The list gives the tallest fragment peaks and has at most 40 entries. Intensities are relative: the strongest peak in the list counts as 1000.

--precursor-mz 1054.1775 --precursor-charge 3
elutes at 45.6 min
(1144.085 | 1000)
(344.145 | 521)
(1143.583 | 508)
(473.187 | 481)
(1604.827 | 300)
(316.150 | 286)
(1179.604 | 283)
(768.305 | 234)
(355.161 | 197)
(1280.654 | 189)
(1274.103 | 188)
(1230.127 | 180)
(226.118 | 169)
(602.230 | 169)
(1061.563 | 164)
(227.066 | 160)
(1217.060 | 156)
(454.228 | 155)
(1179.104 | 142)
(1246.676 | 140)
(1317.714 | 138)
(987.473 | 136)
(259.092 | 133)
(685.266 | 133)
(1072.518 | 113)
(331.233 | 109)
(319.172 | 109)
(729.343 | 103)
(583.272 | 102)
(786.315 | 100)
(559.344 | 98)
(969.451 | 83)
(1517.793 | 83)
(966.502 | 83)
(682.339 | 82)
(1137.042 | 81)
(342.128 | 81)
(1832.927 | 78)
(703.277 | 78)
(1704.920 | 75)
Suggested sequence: (ac)-SDVEETTAPQEVEVSAEAGKGQMSVLDALK
Probability: 0.99
Alternatives: none close
PTMs: acetylation on the N-terminus
Calculated monoisotopic mass: 3159.5129 Da
Precursor mass error: -0.7 ppm
Matched intensity: 77%
Bond coverage: 15 of 29
Protein: 40S ribosomal protein S12 (CTHT_0070080, G0SHH9)
Organism: Chaetomium thermophilum
Stretches of unproven order: S1-V3, P9-E11, E13-V14, A16-E17, G19-K20, G21-V25, L26-D27, A28-K30
Marked peaks:
226.118,int PQ
227.066,b2-H2O
259.092,int EE
316.150,a3
331.233,y3
344.145,b3
355.161,int PQE
454.228,int PQEV
473.187,b4
559.344,y5
583.272,int PQEVE
602.230,b5
682.339,int PQEVEV
685.266,b6-H2O
703.277,b6
786.315,b7-H2O
966.502,y19++
1061.563,y10
1143.583,y22++
1144.085,y22++ M+1
1179.104,y23++
1179.604,y23++ M+1
1246.676,y12
1317.714,y13
1517.793,y15
1604.827,y16
1832.927,y18

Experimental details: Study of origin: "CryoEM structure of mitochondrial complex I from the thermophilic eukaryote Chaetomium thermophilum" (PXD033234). Sample from Thermochaetoides thermophila. Sample conditions: material: purified mitochondrial complex I. The proteins were cleaved with trypsin. Precursors were fragmented using HCD; instrument: Orbitrap Fusion Lumos.